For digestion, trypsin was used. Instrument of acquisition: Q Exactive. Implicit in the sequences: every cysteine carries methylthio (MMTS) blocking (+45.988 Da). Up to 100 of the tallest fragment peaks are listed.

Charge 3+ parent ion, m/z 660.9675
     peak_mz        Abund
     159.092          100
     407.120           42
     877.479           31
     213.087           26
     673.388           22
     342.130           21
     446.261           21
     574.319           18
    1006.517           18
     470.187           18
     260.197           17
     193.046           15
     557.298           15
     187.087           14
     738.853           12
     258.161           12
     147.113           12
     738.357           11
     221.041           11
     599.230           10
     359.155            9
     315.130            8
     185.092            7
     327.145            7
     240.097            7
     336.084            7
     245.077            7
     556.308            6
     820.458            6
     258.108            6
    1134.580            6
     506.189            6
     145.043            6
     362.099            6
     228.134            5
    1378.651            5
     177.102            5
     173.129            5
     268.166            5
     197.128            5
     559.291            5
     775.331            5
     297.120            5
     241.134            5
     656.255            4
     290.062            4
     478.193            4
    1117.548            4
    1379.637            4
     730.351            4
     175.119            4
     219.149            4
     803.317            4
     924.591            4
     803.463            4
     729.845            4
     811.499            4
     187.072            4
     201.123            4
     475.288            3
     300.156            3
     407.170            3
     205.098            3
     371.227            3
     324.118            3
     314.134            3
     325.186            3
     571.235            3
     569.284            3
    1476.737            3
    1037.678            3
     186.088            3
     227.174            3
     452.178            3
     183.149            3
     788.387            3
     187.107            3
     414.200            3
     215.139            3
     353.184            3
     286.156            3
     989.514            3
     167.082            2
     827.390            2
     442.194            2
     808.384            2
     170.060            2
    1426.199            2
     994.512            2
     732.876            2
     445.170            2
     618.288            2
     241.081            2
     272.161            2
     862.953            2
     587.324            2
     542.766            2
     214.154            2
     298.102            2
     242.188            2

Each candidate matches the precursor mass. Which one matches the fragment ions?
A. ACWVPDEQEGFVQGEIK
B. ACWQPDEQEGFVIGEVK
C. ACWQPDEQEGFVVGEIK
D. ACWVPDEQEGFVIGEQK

A, that is, ACWVPDEQEGFVQGEIK.

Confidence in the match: very strong
Fragment annotation: 159.092 imm(W), 407.120 b3, 877.479 y8, 213.087 PD internal, 673.388 y6, 342.130 PDE internal, 446.261 y4, 574.319 y5, 1006.517 y9, 470.187 PDEQ internal, 260.197 y2, 193.046 a2, 557.298 y5-NH3, 738.853 y13(2+) iso1, 258.161 WV-CO internal, 147.113 y1, 738.357 y13(2+), 221.041 b2, 599.230 PDEQE internal, 315.130 QEG internal, 185.092 PD-CO internal, 240.097 EQ-H2O internal, 336.084 CW internal, 245.077 DE internal, 556.308 y5-H2O, 820.458 y7, 258.108 EQ internal, 1134.580 y10, 506.189 b4, 228.134 VQ internal, 1378.651 y12, 177.102 GF-CO internal, 197.128 VP internal, 297.120 QEG-H2O internal, 656.255 PDEQEG internal, 478.193 a4, 1117.548 y10-NH3, 730.351 y13-NH3(2+) iso1, 729.845 y13-NH3(2+), 187.072 EG internal, 300.156 GEI internal, 205.098 GF internal, 371.227 y3-H2O, 324.118 PDE-H2O internal, 186.088 QG internal, 414.200 VQGE internal, 286.156 WV internal, 242.188 y2-H2O